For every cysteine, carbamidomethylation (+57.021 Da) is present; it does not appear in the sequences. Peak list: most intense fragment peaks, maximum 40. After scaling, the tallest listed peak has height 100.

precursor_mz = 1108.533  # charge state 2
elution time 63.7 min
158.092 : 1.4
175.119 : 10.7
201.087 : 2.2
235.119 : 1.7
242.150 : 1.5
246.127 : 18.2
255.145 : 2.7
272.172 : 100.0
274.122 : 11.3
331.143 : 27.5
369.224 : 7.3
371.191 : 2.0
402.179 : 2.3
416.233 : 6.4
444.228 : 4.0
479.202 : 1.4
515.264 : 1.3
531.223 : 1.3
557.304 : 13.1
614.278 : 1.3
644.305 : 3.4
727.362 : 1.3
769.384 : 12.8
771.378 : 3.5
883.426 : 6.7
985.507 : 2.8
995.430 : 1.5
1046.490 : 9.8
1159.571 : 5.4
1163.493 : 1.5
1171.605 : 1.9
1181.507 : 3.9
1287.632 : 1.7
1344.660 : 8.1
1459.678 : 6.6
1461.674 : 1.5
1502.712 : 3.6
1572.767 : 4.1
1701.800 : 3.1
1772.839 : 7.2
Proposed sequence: CIGIAEIDGQIYNPDGIDPR
Reliability: 99%
Elemental formula: C95H150N26O33S
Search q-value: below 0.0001
Source protein: Glutamate dehydrogenase (G4LYZ1)
Protein positions: 302-321
Organism: Schistosoma mansoni
Measured neutral mass: 2215.051 Da
Peak identities: {"y1": 175.119, "y2": 272.172, "y5": 557.304, "y7": 769.384, "y8": 883.426, "y9": 1046.490, "y10": 1159.571, "y11": 1287.632, "y12": 1344.660, "y13": 1459.678, "y14": 1572.767, "y15": 1701.800, "y16": 1772.839, "b2": 274.122, "b3": 331.143, "b4": 444.228, "b5": 515.264, "b6": 644.305, "y1-NH3": 158.092, "y2-NH3": 255.145, "a2": 246.127, "a4": 416.233, "int(AE)": 201.087, "int(QI)": 242.150, "int(GIAE)": 371.191}
Probably co-isolated: HPFDPPSGMSQPTVENVTDDSVTLSWEPPR (3+, m/z 1108.18): b2 235.119, y3 369.224, y6 771.378, y8 985.507, y10 1171.605, b11 1181.507, y13 1502.712

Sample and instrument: The sample comes from Schistosoma mansoni. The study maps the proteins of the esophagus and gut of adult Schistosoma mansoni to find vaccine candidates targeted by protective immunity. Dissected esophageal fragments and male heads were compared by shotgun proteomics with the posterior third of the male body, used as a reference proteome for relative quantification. Sample conditions: material: esophageal fragment; time: adult, 45 days after mouse infection. The enzyme used for digestion was trypsin.